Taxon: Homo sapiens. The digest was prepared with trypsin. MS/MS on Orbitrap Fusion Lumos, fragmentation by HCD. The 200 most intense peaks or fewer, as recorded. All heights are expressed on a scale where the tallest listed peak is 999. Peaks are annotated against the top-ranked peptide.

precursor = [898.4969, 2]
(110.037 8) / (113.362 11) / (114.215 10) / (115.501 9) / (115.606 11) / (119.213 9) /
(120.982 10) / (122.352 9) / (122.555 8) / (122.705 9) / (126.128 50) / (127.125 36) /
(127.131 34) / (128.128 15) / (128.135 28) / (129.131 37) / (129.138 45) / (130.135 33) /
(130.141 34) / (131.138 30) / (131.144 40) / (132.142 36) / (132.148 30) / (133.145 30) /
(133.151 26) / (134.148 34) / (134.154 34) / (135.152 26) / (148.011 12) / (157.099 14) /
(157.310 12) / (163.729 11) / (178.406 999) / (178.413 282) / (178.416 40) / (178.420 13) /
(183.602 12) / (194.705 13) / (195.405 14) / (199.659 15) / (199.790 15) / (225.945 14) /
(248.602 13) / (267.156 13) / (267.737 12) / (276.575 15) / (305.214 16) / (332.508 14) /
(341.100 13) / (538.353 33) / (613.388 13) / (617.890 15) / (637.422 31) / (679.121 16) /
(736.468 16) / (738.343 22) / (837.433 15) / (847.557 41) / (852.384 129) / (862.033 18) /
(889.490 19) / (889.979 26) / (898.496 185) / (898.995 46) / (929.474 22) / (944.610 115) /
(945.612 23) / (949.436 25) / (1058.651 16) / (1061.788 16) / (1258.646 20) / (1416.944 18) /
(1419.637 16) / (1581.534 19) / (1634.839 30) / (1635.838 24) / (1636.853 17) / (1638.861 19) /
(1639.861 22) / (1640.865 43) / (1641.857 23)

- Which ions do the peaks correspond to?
  538.353 y2 +SK(tmtpro) | 637.422 y3 +V | 847.557 y5 +PI | 944.610 y6 +P | 1058.651 y7 +N | 738.343 b4 | 852.384 b5 +N | 949.436 b6 +P | 1258.646 b9 +PIV | 889.490 parent-18^2 | 889.979 parent-17^2 | 898.496 parent^2 | 305.214 intact tag | 126.128 reporter ion | 127.125 reporter ion | 127.131 reporter ion | 128.128 reporter ion | 128.135 reporter ion | 129.131 reporter ion | 129.138 reporter ion | 130.135 reporter ion | 130.141 reporter ion | 131.138 reporter ion | 131.144 reporter ion | 132.142 reporter ion | 132.148 reporter ion | 133.145 reporter ion | 133.151 reporter ion | 134.148 reporter ion | 134.154 reporter ion | 135.152 reporter ion | 898.995 parent^2 isotope | 945.612 y6 isotope

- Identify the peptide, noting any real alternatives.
  (tmtpro)-SGC(cam)ENPPIVSK(tmtpro), 0.99

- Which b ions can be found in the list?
  b4, b5, b6 and b9.

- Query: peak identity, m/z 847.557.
  m/z 847.557 is assigned as y5, that is, the last 5 residues (PIVSK), charge 1+.

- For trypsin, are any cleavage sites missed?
  No missed cleavages.